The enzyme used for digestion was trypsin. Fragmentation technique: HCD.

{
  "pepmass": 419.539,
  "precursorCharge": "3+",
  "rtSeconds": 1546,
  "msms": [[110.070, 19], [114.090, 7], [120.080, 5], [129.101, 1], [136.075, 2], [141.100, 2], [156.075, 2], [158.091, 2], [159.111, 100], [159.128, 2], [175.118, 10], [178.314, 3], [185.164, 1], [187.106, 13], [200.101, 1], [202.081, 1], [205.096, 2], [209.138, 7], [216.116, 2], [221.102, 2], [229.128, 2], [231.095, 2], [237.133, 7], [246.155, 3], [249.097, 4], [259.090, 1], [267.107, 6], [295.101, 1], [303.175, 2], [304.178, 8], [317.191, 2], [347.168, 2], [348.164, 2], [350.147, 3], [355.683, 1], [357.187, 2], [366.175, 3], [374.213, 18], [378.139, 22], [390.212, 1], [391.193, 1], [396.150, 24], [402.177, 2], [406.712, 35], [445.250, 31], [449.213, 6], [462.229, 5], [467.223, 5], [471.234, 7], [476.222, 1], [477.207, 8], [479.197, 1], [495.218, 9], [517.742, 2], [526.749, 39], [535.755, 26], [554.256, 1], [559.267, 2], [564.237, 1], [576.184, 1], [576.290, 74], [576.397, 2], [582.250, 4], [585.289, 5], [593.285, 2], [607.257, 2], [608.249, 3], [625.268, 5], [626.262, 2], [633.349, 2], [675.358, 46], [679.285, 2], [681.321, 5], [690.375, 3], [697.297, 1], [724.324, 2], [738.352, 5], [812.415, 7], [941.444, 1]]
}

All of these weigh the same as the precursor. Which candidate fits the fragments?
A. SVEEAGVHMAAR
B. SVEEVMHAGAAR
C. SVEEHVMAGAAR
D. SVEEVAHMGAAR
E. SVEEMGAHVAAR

C; SVEEHVMAGAAR. The b and y ions that match come to 10 for A, 12 for B, 15 for C, 11 for D and 10 for E.

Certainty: 0.99
Fragment assignments: 159.111 [a2] | 576.290 [y6] | 675.358 [y7] | 526.749 [y10-H2O²⁺] | 406.712 [y8²⁺] | 445.250 [y5] | 535.755 [y10²⁺] | 396.150 [int EEH] | 378.139 [int EEH-H2O] | 110.070 [immonium H] | 374.213 [y4] | 187.106 [b2] | 175.118 [y1] | 495.218 [int VEEH] | 209.138 [int HV-CO] | 237.133 [int HV] | 812.415 [y8] | 471.234 [y9²⁺] | 267.107 [int EH] | 585.289 [y11²⁺] | 462.229 [y9-H2O²⁺] | 681.321 [b6] | 582.250 [b5] | 249.097 [int EH-H2O] | 366.175 [int EHV] | 246.155 [y2] | 158.091 [y1-NH3] | 357.187 [y4-NH3] | 229.128 [y2-NH3] | 559.267 [y6-NH3] | 317.191 [y3] | 348.164 [int EHV-H2O] | 231.095 [int EE-CO] | 259.090 [int EE] | 554.256 [a5] | 564.237 [b5-H2O] | 200.101 [int AGA]